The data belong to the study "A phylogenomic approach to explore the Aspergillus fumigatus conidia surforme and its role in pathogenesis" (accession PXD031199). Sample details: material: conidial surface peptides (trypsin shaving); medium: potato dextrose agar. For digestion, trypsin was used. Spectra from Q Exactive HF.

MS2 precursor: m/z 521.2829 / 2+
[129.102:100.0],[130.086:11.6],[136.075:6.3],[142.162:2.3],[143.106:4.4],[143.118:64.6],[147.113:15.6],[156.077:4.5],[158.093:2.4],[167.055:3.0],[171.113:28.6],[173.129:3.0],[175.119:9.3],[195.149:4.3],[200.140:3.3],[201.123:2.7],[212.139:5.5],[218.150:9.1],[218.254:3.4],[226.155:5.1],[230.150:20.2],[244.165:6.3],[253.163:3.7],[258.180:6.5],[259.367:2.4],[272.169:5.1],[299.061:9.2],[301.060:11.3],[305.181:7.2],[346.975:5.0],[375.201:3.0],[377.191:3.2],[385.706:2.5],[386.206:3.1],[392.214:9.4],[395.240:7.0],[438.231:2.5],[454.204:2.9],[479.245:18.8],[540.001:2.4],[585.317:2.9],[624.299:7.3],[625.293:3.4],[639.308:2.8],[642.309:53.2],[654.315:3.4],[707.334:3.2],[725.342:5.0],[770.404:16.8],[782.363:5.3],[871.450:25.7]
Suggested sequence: AVTKYSSSAK
Confidence in the match: very high, 99%
Modified residues: none; Formula: C45H76N12O16; Precursor error: +1.0 ppm; Share of listed intensity explained: 76%; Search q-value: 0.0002; Neutral mass: 1040.551 Da
Assignments:
* 129.102 = y1-H2O
* 130.086 = y1-NH3
* 136.075 = Y immonium
* 143.118 = a2
* 147.113 = y1
* 171.113 = b2
* 200.140 = y2-H2O
* 201.123 = y2-NH3
* 212.139 = int. TK-H2O
* 218.150 = y2
* 230.150 = int. TK
* 244.165 = a3
* 305.181 = y3
* 377.191 = y7-NH3++
* 385.706 = y7++
* 392.214 = y4
* 479.245 = y5
* 624.299 = y6-H2O
* 642.309 = y6
* 770.404 = y7
* 871.450 = y8